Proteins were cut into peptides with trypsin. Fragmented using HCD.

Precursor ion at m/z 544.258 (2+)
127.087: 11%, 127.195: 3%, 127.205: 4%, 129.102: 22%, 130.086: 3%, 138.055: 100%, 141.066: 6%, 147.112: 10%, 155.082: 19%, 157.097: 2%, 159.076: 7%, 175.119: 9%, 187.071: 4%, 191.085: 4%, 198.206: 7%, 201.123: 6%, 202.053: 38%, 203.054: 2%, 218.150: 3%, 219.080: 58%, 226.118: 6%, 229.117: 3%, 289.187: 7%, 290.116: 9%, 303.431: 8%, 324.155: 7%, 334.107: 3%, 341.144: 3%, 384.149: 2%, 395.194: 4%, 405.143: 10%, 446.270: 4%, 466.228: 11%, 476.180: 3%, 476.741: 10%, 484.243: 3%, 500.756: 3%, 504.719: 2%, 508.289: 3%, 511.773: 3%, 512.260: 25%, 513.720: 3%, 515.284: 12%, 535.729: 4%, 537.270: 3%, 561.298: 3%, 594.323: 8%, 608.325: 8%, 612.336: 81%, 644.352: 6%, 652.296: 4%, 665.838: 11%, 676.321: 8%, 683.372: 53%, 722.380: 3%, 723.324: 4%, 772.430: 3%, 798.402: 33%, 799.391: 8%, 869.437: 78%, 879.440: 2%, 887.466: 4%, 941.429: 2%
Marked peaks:
y1-H2O: 129.102
y1-NH3: 130.086
y1: 147.112
b2-CH4SO: 155.082
int. AD-CO: 159.076
int. AD: 187.071
a2: 191.085
y2-NH3: 201.123
y2: 218.150
b2: 219.080
b3-CH4SO: 226.118
y3: 289.187
b3: 290.116
int. PPE: 324.155
int. M[+15.9949]AD: 334.107
b4-CH4SO: 341.144
int. APPE: 395.194
b4: 405.143
int. PPEAA: 466.228
b5: 476.180
parent-CH4SO^2: 512.260
y5: 515.284
y6-H2O: 594.323
y6: 612.336
y7: 683.372
y8: 798.402
y9: 869.437
Candidate sequences:
- AM[+15.9949]ADAPPEAAK 0.99
PTMs: oxidation on M2 | Molecular formula: C45H74N12O17S | Theoretical neutral mass: 1086.5016 Da | Explained intensity: 62% | Bond coverage: 8 of 10 | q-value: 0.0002 | Neutral mass: 1086.501 Da